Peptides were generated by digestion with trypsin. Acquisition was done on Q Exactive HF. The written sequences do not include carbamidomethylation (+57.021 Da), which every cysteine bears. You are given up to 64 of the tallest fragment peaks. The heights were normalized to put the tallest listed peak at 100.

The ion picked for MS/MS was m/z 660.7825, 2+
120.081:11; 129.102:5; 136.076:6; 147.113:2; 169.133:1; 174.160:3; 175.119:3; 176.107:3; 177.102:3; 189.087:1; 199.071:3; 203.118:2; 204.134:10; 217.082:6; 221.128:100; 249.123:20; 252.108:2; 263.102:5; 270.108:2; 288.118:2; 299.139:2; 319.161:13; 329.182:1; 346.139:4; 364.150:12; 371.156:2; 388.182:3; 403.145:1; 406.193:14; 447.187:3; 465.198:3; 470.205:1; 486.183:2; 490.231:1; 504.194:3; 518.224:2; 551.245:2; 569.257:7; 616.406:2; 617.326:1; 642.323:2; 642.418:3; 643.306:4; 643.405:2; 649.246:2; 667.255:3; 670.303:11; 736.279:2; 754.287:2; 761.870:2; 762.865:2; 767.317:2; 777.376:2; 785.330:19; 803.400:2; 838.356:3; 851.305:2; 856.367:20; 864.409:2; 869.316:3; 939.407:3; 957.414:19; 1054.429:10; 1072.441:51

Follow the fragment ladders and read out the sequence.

Precursor neutral mass is 1319.550 Da (m/z 660.7825, charge state 2+).

Here is the y series, read from the C-terminus and starting from water plus a proton (19.018):
y1 147.113: +128.095 = K
y2 204.134: +57.021 = G
y3 319.161: +115.027 = tentatively D
y4 406.193: +87.032 = S
y5 569.257: +163.064 = Y
y6 670.303: +101.046 = T
y7 785.330: +115.027 = D
y8 856.367: +71.037 = A
y9 957.414: +101.047 = T
y10 1072.441: +115.027 = D
Between the last y ion and the whole peptide (MH+): 248.12 = a gap (could be F + T, in either order)

Take a proton (1.007) as the start and read the b series from the N-terminus:
b2 249.123: +248.116 = a gap (could be F + T, in either order)
b3 364.150: +115.027 = D
b4 465.198: +101.048 = T

That gives <gap 248.116>DTADTYS<gap 115.027>GK; these steps do not settle the rest.

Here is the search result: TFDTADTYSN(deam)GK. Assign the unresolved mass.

248.116 = TF (calculated 248.116)
115.027 = N(deam) (calculated 115.027)
The whole peptide comes to 1319.552 Da, against 1319.550 measured.

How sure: 0.99
Peak annotations: 147.113 -> y1; 204.134 -> y2; 319.161 -> y3; 406.193 -> y4; 569.257 -> y5; 670.303 -> y6; 785.330 -> y7; 856.367 -> y8; 957.414 -> y9; 1072.441 -> y10; 249.123 -> b2; 364.150 -> b3; 465.198 -> b4; 129.102 -> y1-H2O; 388.182 -> y4-H2O; 551.245 -> y5-H2O; 767.317 -> y7-H2O; 838.356 -> y8-H2O; 939.407 -> y9-H2O; 470.205 -> y9-H2O++; 1054.429 -> y10-H2O; 346.139 -> b3-H2O; 447.187 -> b4-H2O; 518.224 -> b5-H2O; 221.128 -> a2; 189.087 -> int DT-CO; 199.071 -> int DT-H2O; 217.082 -> int DT; 263.102 -> int FD; 270.108 -> int DTA-H2O; 288.118 -> int DTA; 403.145 -> int DTAD; 120.081 -> immonium F; 136.076 -> immonium Y